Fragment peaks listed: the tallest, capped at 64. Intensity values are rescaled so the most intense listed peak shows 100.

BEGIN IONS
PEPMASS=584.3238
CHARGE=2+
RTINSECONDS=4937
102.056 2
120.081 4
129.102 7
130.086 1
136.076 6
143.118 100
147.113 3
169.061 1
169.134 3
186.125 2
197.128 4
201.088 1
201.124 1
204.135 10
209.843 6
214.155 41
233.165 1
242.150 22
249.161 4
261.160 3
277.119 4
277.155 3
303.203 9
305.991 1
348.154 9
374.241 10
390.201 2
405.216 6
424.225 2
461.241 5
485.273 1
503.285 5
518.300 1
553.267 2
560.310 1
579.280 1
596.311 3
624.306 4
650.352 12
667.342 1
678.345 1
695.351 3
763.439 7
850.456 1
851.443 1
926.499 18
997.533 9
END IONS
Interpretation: (+57.02)-IAYLFEAVGK
Conf.: 85%
Close rivals: something unlisted, 15%
Modifications: carbamidomethylation on the N-terminus
Monoisotopic mass: 1166.6336 Da
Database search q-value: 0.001
Protein: Rubrerythrin (rbr, Q18A24)
Location: 104-113
Taxon: Clostridioides difficile
Explained peaks: [(143.12, "a1"), (214.16, "a2"), (242.15, "b2"), (926.50, "y8"), (650.35, "y6"), (374.24, "y4"), (204.14, "y2"), (997.53, "y9"), (303.20, "y3"), (348.15, "FEA internal"), (129.10, "y1-H2O"), (763.44, "y7"), (136.08, "Y immonium"), (405.22, "b3"), (461.24, "LFEA internal"), (503.29, "y5"), (277.12, "FE internal"), (120.08, "F immonium"), (249.16, "YL-CO internal"), (277.16, "YL internal"), (147.11, "y1"), (261.16, "LF internal"), (553.27, "YLFE internal"), (186.13, "y2-H2O"), (102.06, "E immonium"), (390.20, "LFE internal"), (424.23, "YLF internal"), (130.09, "y1-NH3"), (518.30, "b4"), (233.17, "LF-CO internal"), (485.27, "y5-H2O"), (201.09, "EA internal")]

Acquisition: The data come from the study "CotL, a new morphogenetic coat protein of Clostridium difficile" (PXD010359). Organism of origin: Clostridioides difficile 630. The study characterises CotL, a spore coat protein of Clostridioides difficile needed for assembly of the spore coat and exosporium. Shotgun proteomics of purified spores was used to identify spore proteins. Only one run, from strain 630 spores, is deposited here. Conditions of this sample: strain: 630; material: spores; extract: total spore proteins, urea 8 M. Cleavage enzyme: trypsin. Fragmentation by HCD; spectra measured on Q Exactive HF.